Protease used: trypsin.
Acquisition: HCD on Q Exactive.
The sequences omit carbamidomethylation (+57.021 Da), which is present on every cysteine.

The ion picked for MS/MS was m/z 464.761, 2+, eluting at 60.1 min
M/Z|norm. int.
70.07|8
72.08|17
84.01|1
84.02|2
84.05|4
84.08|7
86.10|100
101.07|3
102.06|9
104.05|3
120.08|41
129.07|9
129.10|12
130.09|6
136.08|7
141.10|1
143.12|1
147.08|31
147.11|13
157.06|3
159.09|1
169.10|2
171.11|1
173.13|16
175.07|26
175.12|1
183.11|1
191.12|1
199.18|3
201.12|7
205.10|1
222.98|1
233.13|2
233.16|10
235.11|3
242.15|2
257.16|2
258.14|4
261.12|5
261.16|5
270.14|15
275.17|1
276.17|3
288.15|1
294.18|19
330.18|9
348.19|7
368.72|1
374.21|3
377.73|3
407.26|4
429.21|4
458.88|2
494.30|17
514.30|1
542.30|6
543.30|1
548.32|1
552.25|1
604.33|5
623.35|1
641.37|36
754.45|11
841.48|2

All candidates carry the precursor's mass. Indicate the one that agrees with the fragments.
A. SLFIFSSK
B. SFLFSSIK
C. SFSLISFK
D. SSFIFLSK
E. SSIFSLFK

Option E, SSIFSLFK.

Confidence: firm, 99%
Interpreted peaks:
  147.11 y1
  294.18 y2
  407.26 y3
  494.30 y4
  641.37 y5
  754.45 y6
  377.73 y6^2
  841.48 y7
  175.07 b2
  288.15 b3
  129.10 y1-H2O
  130.09 y1-NH3
  276.17 y2-H2O
  623.35 y5-H2O
  368.72 y6-H2O^2
  157.06 b2-H2O
  270.14 b3-H2O
  147.08 a2
  173.13 int SI-CO
  183.11 int SI-H2O
  201.12 int SI
  233.16 int IF-CO
  235.11 int FS
  261.16 int IF
  330.18 int SIF-H2O
  348.19 int SIF
  84.08 imm(K-NH3)
  86.10 imm(L/I)
  120.08 imm(F)